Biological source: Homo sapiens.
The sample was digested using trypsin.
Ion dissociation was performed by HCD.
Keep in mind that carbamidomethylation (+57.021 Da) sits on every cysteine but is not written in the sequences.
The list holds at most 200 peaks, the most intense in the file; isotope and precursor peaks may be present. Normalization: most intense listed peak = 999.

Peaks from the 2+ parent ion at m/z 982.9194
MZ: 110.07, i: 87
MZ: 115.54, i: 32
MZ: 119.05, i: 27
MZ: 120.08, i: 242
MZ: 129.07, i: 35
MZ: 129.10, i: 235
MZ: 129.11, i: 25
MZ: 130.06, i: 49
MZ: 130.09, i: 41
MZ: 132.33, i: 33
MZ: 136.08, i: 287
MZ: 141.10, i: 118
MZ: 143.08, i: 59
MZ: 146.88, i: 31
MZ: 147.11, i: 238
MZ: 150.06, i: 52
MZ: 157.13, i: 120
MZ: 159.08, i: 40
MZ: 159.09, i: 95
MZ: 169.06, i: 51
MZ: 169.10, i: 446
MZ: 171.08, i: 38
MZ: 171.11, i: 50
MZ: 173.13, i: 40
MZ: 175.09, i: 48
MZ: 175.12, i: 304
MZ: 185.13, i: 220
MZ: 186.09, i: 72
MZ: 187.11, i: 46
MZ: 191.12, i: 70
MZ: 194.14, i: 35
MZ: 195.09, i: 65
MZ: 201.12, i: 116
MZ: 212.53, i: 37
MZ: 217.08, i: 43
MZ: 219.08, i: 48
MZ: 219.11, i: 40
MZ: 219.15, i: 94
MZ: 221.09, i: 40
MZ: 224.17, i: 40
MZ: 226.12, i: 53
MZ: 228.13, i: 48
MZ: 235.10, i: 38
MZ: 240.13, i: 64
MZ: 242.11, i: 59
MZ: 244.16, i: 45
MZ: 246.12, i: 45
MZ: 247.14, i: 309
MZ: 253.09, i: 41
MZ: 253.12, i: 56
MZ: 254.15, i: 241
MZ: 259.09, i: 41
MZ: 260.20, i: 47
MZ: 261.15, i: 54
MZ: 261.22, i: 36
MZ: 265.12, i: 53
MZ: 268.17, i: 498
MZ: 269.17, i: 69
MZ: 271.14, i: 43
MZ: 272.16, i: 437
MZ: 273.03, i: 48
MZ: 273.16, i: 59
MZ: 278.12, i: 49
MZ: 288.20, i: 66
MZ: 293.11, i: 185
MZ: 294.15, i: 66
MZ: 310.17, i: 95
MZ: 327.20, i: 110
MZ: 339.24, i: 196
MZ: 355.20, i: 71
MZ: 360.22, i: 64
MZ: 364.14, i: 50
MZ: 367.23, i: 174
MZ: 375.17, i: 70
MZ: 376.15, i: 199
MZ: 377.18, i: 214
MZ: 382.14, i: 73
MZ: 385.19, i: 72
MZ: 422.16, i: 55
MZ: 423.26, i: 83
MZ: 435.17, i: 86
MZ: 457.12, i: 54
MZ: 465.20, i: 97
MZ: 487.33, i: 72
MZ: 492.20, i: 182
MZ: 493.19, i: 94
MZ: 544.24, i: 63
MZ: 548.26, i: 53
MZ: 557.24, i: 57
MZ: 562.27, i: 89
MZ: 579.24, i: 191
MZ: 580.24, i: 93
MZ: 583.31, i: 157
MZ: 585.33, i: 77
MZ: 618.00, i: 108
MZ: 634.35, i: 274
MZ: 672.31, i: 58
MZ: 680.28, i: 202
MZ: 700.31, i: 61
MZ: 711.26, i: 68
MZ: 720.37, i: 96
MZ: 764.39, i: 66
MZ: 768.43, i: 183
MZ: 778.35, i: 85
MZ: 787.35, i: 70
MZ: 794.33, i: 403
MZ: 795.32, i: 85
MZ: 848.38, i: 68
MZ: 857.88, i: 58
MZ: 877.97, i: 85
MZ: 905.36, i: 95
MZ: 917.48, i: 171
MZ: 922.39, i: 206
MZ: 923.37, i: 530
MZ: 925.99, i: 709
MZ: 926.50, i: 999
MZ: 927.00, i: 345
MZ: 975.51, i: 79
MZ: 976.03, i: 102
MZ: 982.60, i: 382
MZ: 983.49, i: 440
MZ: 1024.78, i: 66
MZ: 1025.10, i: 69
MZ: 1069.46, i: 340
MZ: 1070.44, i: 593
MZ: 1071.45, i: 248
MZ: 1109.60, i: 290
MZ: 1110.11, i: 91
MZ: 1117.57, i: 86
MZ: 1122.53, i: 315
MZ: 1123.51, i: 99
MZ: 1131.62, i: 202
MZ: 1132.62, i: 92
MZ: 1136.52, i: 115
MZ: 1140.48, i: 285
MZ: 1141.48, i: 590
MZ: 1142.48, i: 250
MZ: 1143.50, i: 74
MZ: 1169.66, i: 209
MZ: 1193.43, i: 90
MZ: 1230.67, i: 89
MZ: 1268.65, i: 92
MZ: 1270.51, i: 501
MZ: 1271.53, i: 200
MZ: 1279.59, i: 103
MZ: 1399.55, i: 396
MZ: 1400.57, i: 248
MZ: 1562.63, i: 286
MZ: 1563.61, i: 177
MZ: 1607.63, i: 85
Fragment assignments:
y1 +R	175.12
y3 +SD	377.18
y4 +D	492.20
y5 +S	579.24
y6 +T	680.28
y7 +N	794.33
y8 +Q[+0.9840]	923.37
y9 +F	1070.44
y10 +A	1141.48
y11 +E	1270.51
y12 +E	1399.55
y13 +Y	1562.63
b2 +AL	185.13
b3 +S	272.16
y8-H2O	905.36
b3-H2O	254.15
b4-H2O	385.19
b5-H2O	548.26
a2	157.13
a3	244.16
internal SMY	382.14
internal YEE	422.16
internal YEEA	493.19
imm F	120.08
imm Y	136.08
b3 iso1	273.16
y5 iso1	580.24
y7 iso1	795.32
y9 iso1	1071.45
y10 iso1	1142.48
Candidate: ALSMYEEAFQ[+0.9840]NTSDSDR (strong)
Modified residues: deamidation on Q10 | Formula: C81H121N21O34S | Precursor mass error: +7.0 ppm | Bond coverage: 14 of 16 | Source protein: Nuclear pore complex protein Nup98-Nup96 (NUP98, P52948) | Observed mass: 1963.824 Da | Residues the ladder does not order: A1-L2, S15-D16